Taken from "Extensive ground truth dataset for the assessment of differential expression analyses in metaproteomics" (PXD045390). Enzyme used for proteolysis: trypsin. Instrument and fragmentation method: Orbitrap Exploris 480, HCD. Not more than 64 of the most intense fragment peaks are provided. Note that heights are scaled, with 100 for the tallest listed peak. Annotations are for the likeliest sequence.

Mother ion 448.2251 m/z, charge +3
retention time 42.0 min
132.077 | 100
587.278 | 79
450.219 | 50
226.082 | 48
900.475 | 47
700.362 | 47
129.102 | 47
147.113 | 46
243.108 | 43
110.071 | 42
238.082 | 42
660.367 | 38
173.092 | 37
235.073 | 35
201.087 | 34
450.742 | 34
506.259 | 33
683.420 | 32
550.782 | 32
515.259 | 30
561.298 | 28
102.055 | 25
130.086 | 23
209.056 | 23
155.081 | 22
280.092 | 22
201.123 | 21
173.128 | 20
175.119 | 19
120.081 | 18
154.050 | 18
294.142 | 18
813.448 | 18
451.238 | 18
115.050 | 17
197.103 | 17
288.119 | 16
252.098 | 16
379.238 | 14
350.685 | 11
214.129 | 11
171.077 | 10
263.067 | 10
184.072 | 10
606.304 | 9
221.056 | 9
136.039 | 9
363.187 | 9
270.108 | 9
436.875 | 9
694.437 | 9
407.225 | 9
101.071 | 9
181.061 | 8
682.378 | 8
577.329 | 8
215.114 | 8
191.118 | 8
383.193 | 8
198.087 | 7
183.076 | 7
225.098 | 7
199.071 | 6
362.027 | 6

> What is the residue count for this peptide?
Residues: 12.

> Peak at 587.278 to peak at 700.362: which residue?
That is a gap of 113.084, so it matches leucine or isoleucine (L/I) (residue mass 113.084).

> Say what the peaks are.
101.071: imm. Q, 102.055: imm. E, 110.071: imm. H, 129.102: y1-H2O, 130.086: y1-NH3, 147.113: y1, 173.092: y3-H2O^2, 173.128: int. SL-CO, 183.076: int. AE-H2O, 201.087: int. AE, 201.123: int. SL, 215.114: a2, 225.098: b2-H2O, 226.082: b2-NH3, 243.108: b2, 270.108: int. AES-H2O, 288.119: int. AES, 294.142: y5^2, 350.685: y6^2, 363.187: y3, 407.225: y7^2, 450.219: y4, 450.742: y8^2, 506.259: y9-H2O^2, 515.259: y9^2, 550.782: y10^2, 587.278: y5, 606.304: y11-NH3^2, 700.362: y6, 813.448: y7, 900.475: y8

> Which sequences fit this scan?
NQAESLIHSSEK
Confidence: 0.99